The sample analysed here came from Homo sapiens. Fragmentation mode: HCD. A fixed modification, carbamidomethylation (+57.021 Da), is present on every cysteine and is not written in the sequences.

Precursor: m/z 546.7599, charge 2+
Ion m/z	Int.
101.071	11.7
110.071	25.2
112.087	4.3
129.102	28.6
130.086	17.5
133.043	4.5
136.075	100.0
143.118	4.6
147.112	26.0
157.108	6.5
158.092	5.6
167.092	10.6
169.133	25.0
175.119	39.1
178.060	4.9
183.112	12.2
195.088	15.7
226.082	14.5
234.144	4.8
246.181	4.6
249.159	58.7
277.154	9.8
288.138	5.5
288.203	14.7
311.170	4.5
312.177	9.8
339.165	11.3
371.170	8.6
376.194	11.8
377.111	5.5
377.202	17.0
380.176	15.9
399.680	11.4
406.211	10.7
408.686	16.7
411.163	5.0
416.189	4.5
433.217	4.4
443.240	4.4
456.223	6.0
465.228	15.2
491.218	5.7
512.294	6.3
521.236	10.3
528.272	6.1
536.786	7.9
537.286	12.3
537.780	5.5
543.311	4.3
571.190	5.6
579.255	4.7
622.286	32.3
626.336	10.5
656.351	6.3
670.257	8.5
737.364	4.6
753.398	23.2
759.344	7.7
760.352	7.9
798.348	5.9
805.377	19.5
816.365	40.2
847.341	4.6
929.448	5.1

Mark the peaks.
147.112 = y1 +K, 246.181 = y2 +V, 406.211 = y3 +C, 521.236 = y4 +D, 622.286 = y5 +T, 759.344 = y6 +H, 380.176 = y6++, 816.365 = y7 +G, 408.686 = y7++, 929.448 = y8 +L, 465.228 = y8++, 277.154 = b2 +YL, 847.341 = b7, 129.102 = y1-H2O, 130.086 = y1-NH3, 371.170 = y6-H2O++, 798.348 = y7-H2O, 399.680 = y7-H2O++, 456.223 = y8-H2O++, 249.159 = a2, 167.092 = internal-GH-CO, 195.088 = internal-GH, 377.111 = internal-TDC, 411.163 = internal-GHTD, 110.071 = Imm-H, 133.043 = Imm-C(cam), 136.075 = Imm-Y

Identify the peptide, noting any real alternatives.
YLGHTDCVK
P(correct): 99%

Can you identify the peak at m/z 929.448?
The peak at m/z 929.448 is assigned to y8, which represents the last 8 residues (LGHTDCVK), charge 1+.

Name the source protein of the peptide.
Echinoderm microtubule-associated protein-like 4 (EML4, Q9HC35), residues 305 to 313.

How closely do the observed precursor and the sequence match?
The computed m/z is 546.7608; the error is therefore -1.6 ppm.